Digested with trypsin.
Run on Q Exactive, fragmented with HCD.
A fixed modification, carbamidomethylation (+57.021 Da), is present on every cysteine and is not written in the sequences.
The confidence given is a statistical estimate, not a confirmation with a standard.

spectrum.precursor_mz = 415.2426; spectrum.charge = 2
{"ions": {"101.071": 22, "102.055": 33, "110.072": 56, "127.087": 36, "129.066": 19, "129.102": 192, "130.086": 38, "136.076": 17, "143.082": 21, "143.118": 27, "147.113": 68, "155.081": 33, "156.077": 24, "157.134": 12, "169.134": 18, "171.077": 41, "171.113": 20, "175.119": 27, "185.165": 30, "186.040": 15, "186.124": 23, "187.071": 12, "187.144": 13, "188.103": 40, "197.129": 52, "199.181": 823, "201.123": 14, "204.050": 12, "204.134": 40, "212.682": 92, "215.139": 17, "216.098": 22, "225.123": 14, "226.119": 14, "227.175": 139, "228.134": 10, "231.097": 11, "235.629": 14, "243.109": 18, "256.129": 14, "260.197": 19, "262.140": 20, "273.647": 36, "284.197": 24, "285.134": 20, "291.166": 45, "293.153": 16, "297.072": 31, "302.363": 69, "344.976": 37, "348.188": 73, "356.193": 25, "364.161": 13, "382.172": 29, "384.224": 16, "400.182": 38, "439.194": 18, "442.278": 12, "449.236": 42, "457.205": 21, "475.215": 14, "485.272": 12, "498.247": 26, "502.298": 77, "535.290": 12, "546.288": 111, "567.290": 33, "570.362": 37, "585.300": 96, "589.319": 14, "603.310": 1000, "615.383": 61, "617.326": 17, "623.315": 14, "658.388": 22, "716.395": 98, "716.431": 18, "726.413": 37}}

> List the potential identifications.
LIGPTGSGK
Estimated confidence: 0.99

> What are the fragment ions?
| m/z | ion |
|---|---|
| 127.087 | internal GP-CO |
| 129.102 | y1-H2O |
| 130.086 | y1-NH3 |
| 143.118 | internal IG-CO |
| 147.113 | y1 |
| 155.081 | internal GP |
| 171.113 | internal IG |
| 186.124 | y2-H2O |
| 199.181 | a2 |
| 204.134 | y2 |
| 225.123 | y5²⁺ |
| 227.175 | b2 |
| 256.129 | internal GPT |
| 273.647 | y6²⁺ |
| 284.197 | b3 |
| 291.166 | y3 |
| 293.153 | y7-H2O²⁺ |
| 348.188 | y4 |
| 400.182 | internal PTGSG |
| 449.236 | y5 |
| 546.288 | y6 |
| 585.300 | y7-H2O |
| 603.310 | y7 |
| 716.395 | y8 |